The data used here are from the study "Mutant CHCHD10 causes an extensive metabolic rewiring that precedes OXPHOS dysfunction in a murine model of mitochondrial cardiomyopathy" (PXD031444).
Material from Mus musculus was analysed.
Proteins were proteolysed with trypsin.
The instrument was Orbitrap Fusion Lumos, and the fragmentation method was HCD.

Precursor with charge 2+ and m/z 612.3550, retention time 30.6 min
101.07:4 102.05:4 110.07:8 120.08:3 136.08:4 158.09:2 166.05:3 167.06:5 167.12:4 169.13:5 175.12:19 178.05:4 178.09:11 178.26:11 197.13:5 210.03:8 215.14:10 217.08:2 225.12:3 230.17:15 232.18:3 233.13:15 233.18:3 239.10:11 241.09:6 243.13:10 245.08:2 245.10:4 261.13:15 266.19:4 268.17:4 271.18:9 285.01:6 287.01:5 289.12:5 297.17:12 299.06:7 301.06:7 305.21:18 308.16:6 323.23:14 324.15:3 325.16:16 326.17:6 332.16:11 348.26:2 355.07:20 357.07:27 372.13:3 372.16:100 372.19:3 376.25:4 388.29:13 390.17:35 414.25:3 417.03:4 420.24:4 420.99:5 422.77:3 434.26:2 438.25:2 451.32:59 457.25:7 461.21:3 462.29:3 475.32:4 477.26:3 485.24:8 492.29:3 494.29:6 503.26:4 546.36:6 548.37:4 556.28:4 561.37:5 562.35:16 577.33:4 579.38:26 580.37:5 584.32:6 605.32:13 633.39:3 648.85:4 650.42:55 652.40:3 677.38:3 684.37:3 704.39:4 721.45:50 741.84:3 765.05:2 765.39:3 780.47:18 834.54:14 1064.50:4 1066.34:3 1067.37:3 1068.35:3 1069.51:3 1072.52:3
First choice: EIM[Oxidation]IAAQK[TMTpro] (high)
Error: +3.1 ppm | Intensity explained: 51% | Precursor neutral mass: 1222.695 Da | Residues the ladder does not order: E1-I2
Marked peaks: immonium Q 101.07, a1 102.05, a2 215.14, b2-H2O 225.12, int. IM[Oxidation]-CO 233.13, b2 243.13, int. IM[Oxidation] 261.13, whole tag 305.21, b3-CH4SO 326.17, int. M[Oxidation]IA 332.16, b3-H2O 372.16, b3 390.17, y1 451.32, b4-H2O 485.24, b4 503.26, b5-H2O 556.28, y2-H2O 561.37, y2-NH3 562.35, y2 579.38, y3-NH3 633.39, y3 650.42, y4 721.45, y5 834.54